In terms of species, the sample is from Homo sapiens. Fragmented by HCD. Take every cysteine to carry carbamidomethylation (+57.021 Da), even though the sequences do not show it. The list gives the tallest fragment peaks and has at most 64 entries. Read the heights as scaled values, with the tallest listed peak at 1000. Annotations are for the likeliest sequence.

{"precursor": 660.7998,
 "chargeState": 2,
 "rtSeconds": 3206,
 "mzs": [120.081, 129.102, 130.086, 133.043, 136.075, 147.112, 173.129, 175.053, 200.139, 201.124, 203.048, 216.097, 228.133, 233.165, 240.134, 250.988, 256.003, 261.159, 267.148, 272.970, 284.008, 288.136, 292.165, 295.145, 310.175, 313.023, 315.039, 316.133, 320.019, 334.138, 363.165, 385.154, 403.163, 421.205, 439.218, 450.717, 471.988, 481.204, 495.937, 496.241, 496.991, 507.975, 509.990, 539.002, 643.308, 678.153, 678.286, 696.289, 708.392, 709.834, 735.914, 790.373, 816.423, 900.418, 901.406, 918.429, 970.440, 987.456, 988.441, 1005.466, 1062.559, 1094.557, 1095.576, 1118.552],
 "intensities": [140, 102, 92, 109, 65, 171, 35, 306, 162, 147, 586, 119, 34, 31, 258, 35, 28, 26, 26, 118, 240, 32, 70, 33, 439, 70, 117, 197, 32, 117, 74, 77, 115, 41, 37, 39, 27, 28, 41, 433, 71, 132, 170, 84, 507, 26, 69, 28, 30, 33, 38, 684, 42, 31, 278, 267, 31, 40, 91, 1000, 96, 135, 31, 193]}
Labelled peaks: 147.112 is y1 +K; 310.175 is y2 +Y; 439.218 is y3 +E; 496.241 is y4 +G; 643.308 is y5 +F; 790.373 is y6 +F; 918.429 is y7 +Q; 1005.466 is y8 +S; 1118.552 is y9 +L; 203.048 is b1 +[Acetyl]-C; 316.133 is b2 +L; 403.163 is b3 +S; 678.286 is b5 +QF; 129.102 is y1-H2O; 130.086 is y1-NH3; 292.165 is y2-H2O; 421.205 is y3-H2O; 900.418 is y7-H2O; 901.406 is y7-NH3; 450.717 is y7-H2O 2+; 987.456 is y8-H2O; 988.441 is y8-NH3; 385.154 is b3-H2O; 175.053 is a1; 288.136 is a2; 173.129 is internal-LS-CO; 201.124 is internal-LS; 216.097 is internal-SQ; 267.148 is internal-FF-CO; 295.145 is internal-FF; 334.138 is internal-FGE; 363.165 is internal-SQF; 481.204 is internal-FFGE; 120.081 is F immonium; 133.043 is C(cam) immonium; 136.075 is Y immonium
Interpretation: [Acetyl]-CLSQFFGEYK
Est. probability: 99%
PTMs: acetylation on the N-terminus
Formula: C61H85N13O18S
Precursor error: -0.4 ppm
Share of listed intensity explained: 76%
Backbone bonds with an ion: 9 of 9
Source protein: E3 ubiquitin-protein ligase PHF7 (PHF7, Q9BWX1)
Residues: 129-138
Observed mass: 1319.585 Da
Order taken from the database: none